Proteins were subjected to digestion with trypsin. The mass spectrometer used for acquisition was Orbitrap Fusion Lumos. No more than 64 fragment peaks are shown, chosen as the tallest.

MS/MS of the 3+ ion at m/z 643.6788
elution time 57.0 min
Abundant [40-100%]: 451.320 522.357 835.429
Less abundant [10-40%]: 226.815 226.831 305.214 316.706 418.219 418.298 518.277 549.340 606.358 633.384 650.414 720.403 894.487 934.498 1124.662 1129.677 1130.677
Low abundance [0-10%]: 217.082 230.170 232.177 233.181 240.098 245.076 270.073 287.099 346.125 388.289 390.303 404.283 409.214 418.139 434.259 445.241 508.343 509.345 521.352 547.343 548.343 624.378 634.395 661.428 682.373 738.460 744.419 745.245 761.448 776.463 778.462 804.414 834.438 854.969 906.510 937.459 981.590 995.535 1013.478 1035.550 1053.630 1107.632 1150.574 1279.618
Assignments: y1 (451.320); y2 (522.357); y3 (650.414); y5 (894.487); y6 (995.535); b1 (418.298); b2 (549.340); b3 (606.358); b4 (720.403); b5 (835.429); b6 (934.498); b7 (1035.550); b8 (1150.574); b9 (1279.618); y3-NH3 (633.384); y4-H2O (761.448); a1 (390.303); a6 (906.510); int. TD (217.082); int. DE (245.076); int. GND (287.099); int. TDE (346.125); int. MGND (418.139); tag ion (305.214)
Top candidate: (+304.21)-LMGNDVTDEQAK(+304.21)
Estimated probability: 99%
Modifications: a TMTpro tag on the N-terminus and a TMTpro tag on K12 | Mass error: -1.3 ppm | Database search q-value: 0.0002 | Neutral mass: 1928.015 Da